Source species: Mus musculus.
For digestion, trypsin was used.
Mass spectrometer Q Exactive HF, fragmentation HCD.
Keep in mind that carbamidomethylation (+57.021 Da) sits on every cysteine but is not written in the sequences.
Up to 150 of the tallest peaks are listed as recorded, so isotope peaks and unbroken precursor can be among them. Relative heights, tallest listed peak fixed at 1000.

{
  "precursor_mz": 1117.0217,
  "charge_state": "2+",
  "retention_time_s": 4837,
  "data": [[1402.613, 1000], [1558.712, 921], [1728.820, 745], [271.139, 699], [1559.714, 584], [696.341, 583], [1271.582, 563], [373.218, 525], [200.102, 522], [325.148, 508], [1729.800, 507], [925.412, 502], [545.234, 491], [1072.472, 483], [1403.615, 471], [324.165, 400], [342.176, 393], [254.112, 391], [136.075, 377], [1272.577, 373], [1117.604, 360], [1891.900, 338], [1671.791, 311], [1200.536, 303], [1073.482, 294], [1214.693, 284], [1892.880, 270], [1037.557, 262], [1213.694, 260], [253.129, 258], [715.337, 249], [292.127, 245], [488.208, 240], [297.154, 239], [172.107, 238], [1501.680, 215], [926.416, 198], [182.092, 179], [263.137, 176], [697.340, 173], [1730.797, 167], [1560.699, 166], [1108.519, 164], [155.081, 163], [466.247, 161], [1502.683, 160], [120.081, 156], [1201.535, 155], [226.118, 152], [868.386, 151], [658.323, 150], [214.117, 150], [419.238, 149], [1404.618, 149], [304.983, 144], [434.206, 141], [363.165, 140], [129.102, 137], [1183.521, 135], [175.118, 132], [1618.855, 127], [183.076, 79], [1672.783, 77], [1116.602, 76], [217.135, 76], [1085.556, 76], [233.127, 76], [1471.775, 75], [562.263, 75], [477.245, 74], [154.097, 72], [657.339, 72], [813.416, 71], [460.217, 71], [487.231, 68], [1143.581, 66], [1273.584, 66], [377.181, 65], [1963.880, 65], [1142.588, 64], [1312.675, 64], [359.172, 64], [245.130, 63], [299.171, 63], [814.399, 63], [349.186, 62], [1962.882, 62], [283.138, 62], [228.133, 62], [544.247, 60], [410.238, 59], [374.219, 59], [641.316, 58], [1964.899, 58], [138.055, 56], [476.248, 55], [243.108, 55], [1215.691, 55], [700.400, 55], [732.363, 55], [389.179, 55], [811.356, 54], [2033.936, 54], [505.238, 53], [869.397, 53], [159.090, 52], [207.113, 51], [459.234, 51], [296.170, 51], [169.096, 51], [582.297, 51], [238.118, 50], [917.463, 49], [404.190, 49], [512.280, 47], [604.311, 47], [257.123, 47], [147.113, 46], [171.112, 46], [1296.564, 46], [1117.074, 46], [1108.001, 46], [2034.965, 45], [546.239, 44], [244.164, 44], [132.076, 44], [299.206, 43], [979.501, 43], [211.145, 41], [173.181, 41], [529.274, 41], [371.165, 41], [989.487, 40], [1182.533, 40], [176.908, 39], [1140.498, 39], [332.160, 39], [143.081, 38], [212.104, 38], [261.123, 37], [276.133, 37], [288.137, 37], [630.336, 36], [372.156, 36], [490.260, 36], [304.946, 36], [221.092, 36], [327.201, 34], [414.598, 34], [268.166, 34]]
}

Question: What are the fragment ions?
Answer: 263.137 (y2 +PF), 419.238 (y3 +R), 582.297 (y4 +Y), 696.341 (y5 +N), 811.356 (y6 +D), 868.386 (y7 +G), 925.412 (y8 +G), 1072.472 (y9 +F), 1200.536 (y10 +Q), 1271.582 (y11 +A), 1402.613 (y12 +M), 1501.680 (y13 +V), 1558.712 (y14 +G), 1671.791 (y15 +L), 1728.820 (y16 +G), 1891.900 (y17 +Y), 1962.882 (y18 +A), 2033.936 (y19 +A), 200.102 (b2 +QA), 271.139 (b3 +A), 342.176 (b4 +A), 505.238 (b5 +Y), 562.263 (b6 +G), 732.363 (b8 +LG), 1182.533 (y10-H2O), 1183.521 (y10-NH3), 182.092 (b2-H2O), 183.076 (b2-NH3), 253.129 (b3-H2O), 254.112 (b3-NH3), 324.165 (b4-H2O), 325.148 (b4-NH3), 487.231 (b5-H2O), 488.208 (b5-NH3), 544.247 (b6-H2O), 545.234 (b6-NH3), 657.339 (b7-H2O), 658.323 (b7-NH3), 715.337 (b8-NH3), 813.416 (b9-H2O), 814.399 (b9-NH3), 172.107 (a2), 477.245 (a5), 1108.001 (precursor-H2O++), 1108.519 (precursor-NH3++), 143.081 (internal AA), 171.112 (internal GL), 214.117 (internal AAA), 221.092 (internal YG), 228.133 (internal GLG), 276.133 (internal QF), 288.137 (internal GVM), 292.127 (internal AYG), 327.201 (internal GLGV), 359.172 (internal GVMA), 363.165 (internal AAYG), 377.181 (internal AAAY), 404.190 (internal AQFG), 120.081 (imm F), 136.075 (imm Y), 546.239 (b6-NH3 isotope), 697.340 (y5 isotope), 869.397 (y7 isotope), 926.416 (y8 isotope), 1073.482 (y9 isotope), 1201.535 (y10 isotope), 1272.577 (y11 isotope), 1273.584 (y11 2nd isotope), 1403.615 (y12 isotope), 1404.618 (y12 2nd isotope), 1502.683 (y13 isotope), 1559.714 (y14 isotope), 1672.783 (y15 isotope), 1963.880 (y18 isotope), 1964.899 (y18 2nd isotope)

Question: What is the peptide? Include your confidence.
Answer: QAAAYGLGVMAQFGGDNYRPF (very strong)